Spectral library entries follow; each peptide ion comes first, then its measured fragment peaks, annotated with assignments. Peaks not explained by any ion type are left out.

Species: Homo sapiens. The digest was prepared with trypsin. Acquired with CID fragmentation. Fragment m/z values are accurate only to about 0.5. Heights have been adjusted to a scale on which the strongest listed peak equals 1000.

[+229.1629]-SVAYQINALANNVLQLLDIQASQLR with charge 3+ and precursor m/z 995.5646
971.76[1000] <b16++>
702.20[668] <y6+>
930.45[621] <y8+>
574.22[450] <y5+>
503.14[395] <y4+>
703.24[294] <y6+ 13C>
1028.22[276] <b17++>
1085.63[238] <b18++>
931.36[225] <y8+ 13C>
1189.52[219] <b9+>
1285.58[212] <y23++ or b22++>
815.34[205] <y7+>
891.47[188] <b6+>
416.28[179] <y3+ or b2+>
1260.81[165] <b10+>
1043.58[163] <y9+>
1587.81[146] <b13+>
1190.55[140] <b9+ 13C>
1076.47[136] <b8+>
778.44[135] <b5+>
914.86[118] <b15++>
962.72[112] <b16-H2O++>
575.17[112] <y5+ 13C>
1044.47[111] <y9+ 13C>
816.18[110] <y7+ 13C>
744.93[98] <b12++>
1588.88[92] <b13+ 13C>
1104.21[82] <y20++>
1077.43[72] <b8+ 13C>
Estimated probability: 0.99

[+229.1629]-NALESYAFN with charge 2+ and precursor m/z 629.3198
978.49[1000] <b7+>
907.32[317] <b6+>
280.08[272] <y2+>
1125.61[238] <b8+>
601.42[142] <y5+>
351.17[128] <y3+>
620.35[126] <p-H2O++>
657.30[124] <b4+>
744.22[83] <b5+>
528.27[69] <b3+>
514.21[66] <y4+>
263.03[48] <y2-NH3+>
908.43[40] <b6+ 13C>
730.19[33] <y6+>
583.21[27] <y5-H2O+>
658.31[16] <b4+ 13C>
515.18[16] <y4+ 13C>
584.10[13] <y5-H2O+ 13C>
Estimated probability: 0.99

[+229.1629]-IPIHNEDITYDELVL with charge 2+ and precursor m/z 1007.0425
892.02[1000] <b13++>
941.61[707] <b14++>
835.47[671] <b12++>
770.94[206] <b11++>
1161.58[90] <b8+>
690.41[42] <b4+>
1262.65[38] <b9+>
553.38[32] <b3+>
1048.55[27] <b7+>
343.20[26] <b1+>
1162.68[25] <b8+ 13C>
905.53[23] <a6+>
1425.81[22] <b10+>
965.56[22] <y8+>
Estimated probability: 0.99

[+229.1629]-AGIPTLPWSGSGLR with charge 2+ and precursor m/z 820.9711
1170.81[1000] <y11+>
471.36[419] <b3+>
358.22[366] <b2+>
812.25[350] <p-H2O++>
443.33[251] <a3+>
859.50[206] <y8+>
782.35[178] <b6+>
972.41[148] <y9+>
1283.76[102] <y12+>
301.23[88] <b1+>
1340.66[67] <y13+>
669.30[66] <b5+>
330.23[58] <a2+>
1265.76[56] <y12-H2O+>
973.45[52] <y9+ 13C>
754.47[50] <a6+>
273.20[44] <a1+>
1466.81[43] <b13+>
359.17[39] <b2+ 13C>
576.41[38] <y6+>
489.31[36] <y5+>
783.40[32] <b6+ 13C>
1341.82[30] <y13+ 13C>
Estimated probability: 0.99

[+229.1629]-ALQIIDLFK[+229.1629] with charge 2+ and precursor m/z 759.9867
751.16[1000] <p-H2O++>
636.20[958] <y3+>
883.40[659] <b6+>
376.27[521] <y1+ or y4++>
542.27[457] <b3+>
655.40[427] <b4+>
864.44[334] <y5+>
523.26[272] <y2+>
414.33[246] <b2+>
977.53[209] <y6+>
996.56[206] <b7+>
301.18[197] <b1+>
1105.52[166] <y7+>
1218.72[115] <y8+>
768.35[113] <b5+>
997.73[100] <b7+ 13C>
489.31[98] <y6++>
884.42[93] <b6+ 13C>
Estimated probability: 0.99

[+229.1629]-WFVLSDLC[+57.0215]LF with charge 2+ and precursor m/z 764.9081
755.93[1000] <p-H2O++>
1250.55[793] <b8+>
662.27[732] <b3+>
1090.56[681] <b7+>
775.31[656] <b4+>
754.08[522] <y6+>
862.35[414] <b5+>
1251.43[326] <b8+ 13C>
279.17[273] <y2+>
977.57[265] <b6+>
776.36[227] <b4+ 13C>
849.24[206] <y7-H2O+>
439.20[188] <y3+>
966.42[184] <y8+>
563.37[170] <b2+>
667.13[164] <y5+>
416.20[148] <b1+>
1091.55[143] <b7+ 13C>
649.18[120] <y5-H2O+>
Estimated probability: 0.99